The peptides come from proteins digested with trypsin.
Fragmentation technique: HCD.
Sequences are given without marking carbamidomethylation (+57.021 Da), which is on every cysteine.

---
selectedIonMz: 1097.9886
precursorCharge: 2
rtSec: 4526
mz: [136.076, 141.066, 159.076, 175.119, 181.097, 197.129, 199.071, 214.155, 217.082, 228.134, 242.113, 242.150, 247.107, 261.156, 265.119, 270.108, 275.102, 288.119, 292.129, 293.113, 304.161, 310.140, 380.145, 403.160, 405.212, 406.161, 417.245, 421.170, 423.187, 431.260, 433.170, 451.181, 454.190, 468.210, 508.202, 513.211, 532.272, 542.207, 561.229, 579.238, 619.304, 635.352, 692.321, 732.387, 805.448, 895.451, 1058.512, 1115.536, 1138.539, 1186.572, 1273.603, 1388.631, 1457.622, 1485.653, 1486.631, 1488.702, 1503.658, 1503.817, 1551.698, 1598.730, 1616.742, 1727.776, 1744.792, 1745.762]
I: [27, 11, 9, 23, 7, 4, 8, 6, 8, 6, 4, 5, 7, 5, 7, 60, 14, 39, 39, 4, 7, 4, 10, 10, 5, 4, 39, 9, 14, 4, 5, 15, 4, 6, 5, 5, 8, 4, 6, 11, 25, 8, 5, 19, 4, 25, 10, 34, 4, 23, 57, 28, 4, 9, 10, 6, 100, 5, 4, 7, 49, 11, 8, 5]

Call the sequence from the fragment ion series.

Since the precursor at m/z 1097.9886 has charge 2+, its neutral mass is 2193.963 Da.

y series, read from the C-terminus, starting from water plus a proton (19.018):
y1 175.119: +156.101 = R
y2 304.161: +129.042 = E
y3 417.245: +113.084 = L/I
y4 532.272: +115.027 = D
y5 619.304: +87.032 = S
y6 732.387: +113.083 = L/I
y7 895.451: +163.064 = Y
y8 1058.512: +163.061 = Y
y9 1115.536: +57.024 = G
y10 1186.572: +71.036 = A
y11 1273.603: +87.031 = S
y12 1388.631: +115.028 = D
y13 1503.658: +115.027 = perhaps D
y14 1616.742: +113.084 = L/I
y15 1744.792: +128.050 = Q
MH+ - last y ion: 450.18 = residues left unassigned

b series, N-terminal residue first, counted from a proton (1.007):
b2 159.076: +158.069 = a gap (could be A + S, or G + T, in either order)
b3 288.119: +129.043 = E
b4 451.181: +163.062 = Y
b5 579.238: +128.057 = Q
b6 692.321: +113.083 = L/I

Together the steps give (158.069 Da)EYQL(115.027 Da)DSAGYYLSDLER, with each open stretch written as its mass. L = Leu or Ile.

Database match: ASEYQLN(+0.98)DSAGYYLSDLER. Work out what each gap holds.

158.069: AS, 158.069 by calculation
115.027: N(+0.98), 115.027 by calculation
Whole peptide: calculated 2193.970 Da, measured 2193.963.

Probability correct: 0.99
Interpreted peaks: 175.119: y1, 304.161: y2, 417.245: y3, 532.272: y4, 619.304: y5, 732.387: y6, 895.451: y7, 1058.512: y8, 1115.536: y9, 1186.572: y10, 1273.603: y11, 1388.631: y12, 1503.658: y13, 1616.742: y14, 1744.792: y15, 159.076: b2, 288.119: b3, 451.181: b4, 579.238: b5, 692.321: b6, 1485.653: y13-H2O, 1486.631: y13-NH3, 1598.730: y14-H2O, 1727.776: y15-NH3, 141.066: b2-H2O, 270.108: b3-H2O, 433.170: b4-H2O, 561.229: b5-H2O, 423.187: a4, 199.071: SE-H2O internal, 214.155: QL-CO internal, 217.082: SE internal, 242.150: QL internal, 265.119: EY-CO internal, 275.102: EY-H2O internal, 292.129: YQ internal, 293.113: EY internal, 380.145: SEY internal, 403.160: EYQ-H2O internal, 405.212: YQL internal, 421.170: EYQ internal, 508.202: SEYQ internal, 136.076: Y immonium